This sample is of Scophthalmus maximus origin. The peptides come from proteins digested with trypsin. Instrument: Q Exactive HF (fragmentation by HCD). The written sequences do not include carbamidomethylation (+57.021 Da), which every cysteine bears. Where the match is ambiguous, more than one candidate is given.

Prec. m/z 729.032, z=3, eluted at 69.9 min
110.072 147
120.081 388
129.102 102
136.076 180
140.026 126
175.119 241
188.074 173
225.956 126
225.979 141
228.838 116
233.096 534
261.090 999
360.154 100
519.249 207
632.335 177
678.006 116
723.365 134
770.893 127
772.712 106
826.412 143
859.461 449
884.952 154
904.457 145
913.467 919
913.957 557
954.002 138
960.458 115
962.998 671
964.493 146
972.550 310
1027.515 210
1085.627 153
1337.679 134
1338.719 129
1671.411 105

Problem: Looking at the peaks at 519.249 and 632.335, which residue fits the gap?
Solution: The gap amounts to 113.086; the matching residue is leucine or isoleucine (L/I) at residue mass 113.084.

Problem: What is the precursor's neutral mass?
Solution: 2184.074 Da, where the mass equals 3 times (m/z − 1.00728).

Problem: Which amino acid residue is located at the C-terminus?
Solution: Residue: arginine (R).

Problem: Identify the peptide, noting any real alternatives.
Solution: MEVGTQAMDHLINILQTDR
Probability: 0.99

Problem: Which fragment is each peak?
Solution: y1 (175.119) | y4 (519.249) | y5 (632.335) | y7 (859.461) | y8 (972.550) | y9 (1085.627) | y15(2+) (884.952) | y16(2+) (913.467) | y17(2+) (962.998) | y18(2+) (1027.515) | b2 (261.090) | b3 (360.154) | y16-H2O(2+) (904.457) | y17-H2O(2+) (954.002) | a2 (233.096) | H immonium (110.072)

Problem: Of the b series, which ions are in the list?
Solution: b2 and b3.

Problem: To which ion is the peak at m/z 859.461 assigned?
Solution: The signal at m/z 859.461 is annotated y7: the last 7 residues (NILQTDR), charge 1+.